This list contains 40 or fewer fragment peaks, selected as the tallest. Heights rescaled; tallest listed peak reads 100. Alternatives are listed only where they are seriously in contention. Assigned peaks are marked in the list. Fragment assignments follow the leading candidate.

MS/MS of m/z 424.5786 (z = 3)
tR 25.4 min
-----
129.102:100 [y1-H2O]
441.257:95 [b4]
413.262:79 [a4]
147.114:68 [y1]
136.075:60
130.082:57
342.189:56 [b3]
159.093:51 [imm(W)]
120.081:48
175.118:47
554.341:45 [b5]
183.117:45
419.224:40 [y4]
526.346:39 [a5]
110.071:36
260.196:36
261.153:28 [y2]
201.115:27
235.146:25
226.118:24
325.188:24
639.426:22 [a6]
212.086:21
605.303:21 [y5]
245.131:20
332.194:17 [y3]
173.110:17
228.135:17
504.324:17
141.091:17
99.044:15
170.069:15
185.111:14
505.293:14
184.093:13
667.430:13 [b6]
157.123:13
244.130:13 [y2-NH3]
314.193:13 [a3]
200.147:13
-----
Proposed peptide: RGQVLLWSANK (confident, 99%)
Cleavages seen: 8 of 10
Protein: Rod cGMP-specific 3',5'-cyclic phosphodiesterase subunit beta (Pde6b, P23440)
Observed mass: 1270.714 Da

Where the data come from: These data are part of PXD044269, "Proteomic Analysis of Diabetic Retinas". Origin (species): Mus musculus. Experimental condition: strain: C57BL/6J; material: retina; extract: global proteome (no glycan enrichment). The protease here was trypsin. Instrument used: LTQ Orbitrap Velos.